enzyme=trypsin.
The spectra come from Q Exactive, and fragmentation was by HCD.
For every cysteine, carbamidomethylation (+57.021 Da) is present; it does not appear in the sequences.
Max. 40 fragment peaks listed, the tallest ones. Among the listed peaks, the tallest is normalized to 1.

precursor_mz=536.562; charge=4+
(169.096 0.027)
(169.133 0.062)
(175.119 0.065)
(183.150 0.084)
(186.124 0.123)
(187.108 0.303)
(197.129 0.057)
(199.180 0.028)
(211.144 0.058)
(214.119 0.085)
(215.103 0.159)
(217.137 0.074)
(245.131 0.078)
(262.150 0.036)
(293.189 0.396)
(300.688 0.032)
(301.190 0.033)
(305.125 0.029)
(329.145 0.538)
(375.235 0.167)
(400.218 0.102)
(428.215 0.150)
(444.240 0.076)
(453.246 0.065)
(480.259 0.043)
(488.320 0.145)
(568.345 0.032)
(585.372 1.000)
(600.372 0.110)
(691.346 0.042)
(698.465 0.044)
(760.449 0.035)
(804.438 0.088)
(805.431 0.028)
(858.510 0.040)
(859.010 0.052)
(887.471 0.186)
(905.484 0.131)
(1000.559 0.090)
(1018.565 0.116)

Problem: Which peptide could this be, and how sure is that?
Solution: DVNVPVIGGHSGVTIIPLLSR
ID confidence: 0.99

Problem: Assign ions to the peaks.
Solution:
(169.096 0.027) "none"
(169.133 0.062) "int. VP-CO"
(175.119 0.065) "y1"
(183.150 0.084) "int. IP-CO"
(186.124 0.123) "int. VN-CO"
(187.108 0.303) "a2"
(197.129 0.057) "int. VP"
(199.180 0.028) "none"
(211.144 0.058) "int. IP"
(214.119 0.085) "int. VN"
(215.103 0.159) "b2"
(217.137 0.074) "none"
(245.131 0.078) "none"
(262.150 0.036) "y2"
(293.189 0.396) "y5(2+)"
(300.688 0.032) "none"
(301.190 0.033) "none"
(305.125 0.029) "none"
(329.145 0.538) "b3"
(375.235 0.167) "y3"
(400.218 0.102) "a4"
(428.215 0.150) "b4"
(444.240 0.076) "none"
(453.246 0.065) "none"
(480.259 0.043) "none"
(488.320 0.145) "y4"
(568.345 0.032) "y5-NH3"
(585.372 1.000) "y5"
(600.372 0.110) "none"
(691.346 0.042) "none"
(698.465 0.044) "none"
(760.449 0.035) "y15(2+)"
(804.438 0.088) "none"
(805.431 0.028) "none"
(858.510 0.040) "y17(2+)"
(859.010 0.052) "y17(2+) M+1"
(887.471 0.186) "none"
(905.484 0.131) "none"
(1000.559 0.090) "none"
(1018.565 0.116) "none"

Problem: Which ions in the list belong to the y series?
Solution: y1, y2, y3, y4, y5, y15 and y17.

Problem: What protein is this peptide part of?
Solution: Malate dehydrogenase, mitochondrial (PSYICH_LOCUS1346, A0A9P0CJV0), residues 190 to 210.